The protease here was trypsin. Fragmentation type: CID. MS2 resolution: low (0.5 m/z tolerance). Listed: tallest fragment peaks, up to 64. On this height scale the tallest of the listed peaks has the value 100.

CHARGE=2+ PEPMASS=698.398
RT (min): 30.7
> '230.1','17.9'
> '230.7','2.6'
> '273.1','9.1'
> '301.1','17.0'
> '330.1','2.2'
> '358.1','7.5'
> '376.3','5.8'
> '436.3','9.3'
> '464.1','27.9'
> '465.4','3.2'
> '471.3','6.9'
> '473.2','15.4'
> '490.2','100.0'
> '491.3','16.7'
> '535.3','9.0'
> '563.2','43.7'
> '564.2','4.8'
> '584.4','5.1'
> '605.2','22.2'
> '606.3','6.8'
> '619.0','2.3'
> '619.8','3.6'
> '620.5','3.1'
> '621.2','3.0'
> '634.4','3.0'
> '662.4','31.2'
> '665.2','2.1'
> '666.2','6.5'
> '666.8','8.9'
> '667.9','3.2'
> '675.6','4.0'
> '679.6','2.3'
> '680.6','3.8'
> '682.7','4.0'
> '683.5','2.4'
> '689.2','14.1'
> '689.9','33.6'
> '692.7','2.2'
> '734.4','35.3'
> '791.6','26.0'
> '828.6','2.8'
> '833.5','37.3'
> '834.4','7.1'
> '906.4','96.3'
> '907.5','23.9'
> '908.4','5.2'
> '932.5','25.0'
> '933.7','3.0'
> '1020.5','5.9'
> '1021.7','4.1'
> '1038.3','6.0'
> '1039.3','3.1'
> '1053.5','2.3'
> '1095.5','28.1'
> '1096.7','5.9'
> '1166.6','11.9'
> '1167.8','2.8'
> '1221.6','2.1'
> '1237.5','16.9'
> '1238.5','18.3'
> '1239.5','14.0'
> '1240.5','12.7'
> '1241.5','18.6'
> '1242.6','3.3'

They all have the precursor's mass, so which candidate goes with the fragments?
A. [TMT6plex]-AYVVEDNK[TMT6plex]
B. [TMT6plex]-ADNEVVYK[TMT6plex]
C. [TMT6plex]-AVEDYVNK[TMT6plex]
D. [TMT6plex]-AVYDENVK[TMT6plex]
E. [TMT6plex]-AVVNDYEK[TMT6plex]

Select A ([TMT6plex]-AYVVEDNK[TMT6plex]). In terms of matched b and y ions, the counts are 14 for A, 4 for B, 6 for C, 6 for D and 4 for E.

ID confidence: very strong
Labelled peaks: 273.1 = a1, 301.1 = b1, 358.1 = y1-18, 376.3 = y1, 436.3 = a2, 464.1 = b2, 473.2 = y2-17, 490.2 = y2, 491.3 = y2 13C, 535.3 = a3, 563.2 = b3, 564.2 = b3 13C, 605.2 = y3, 606.3 = y3 13C, 634.4 = a4, 662.4 = b4, 689.2 = precursor-18^2, 734.4 = y4, 791.6 = b5, 833.5 = y5, 834.4 = y5 13C, 906.4 = b6, 907.5 = b6 13C, 932.5 = y6, 933.7 = y6 13C, 1020.5 = b7, 1021.7 = b7 13C, 1095.5 = y7, 1096.7 = y7 13C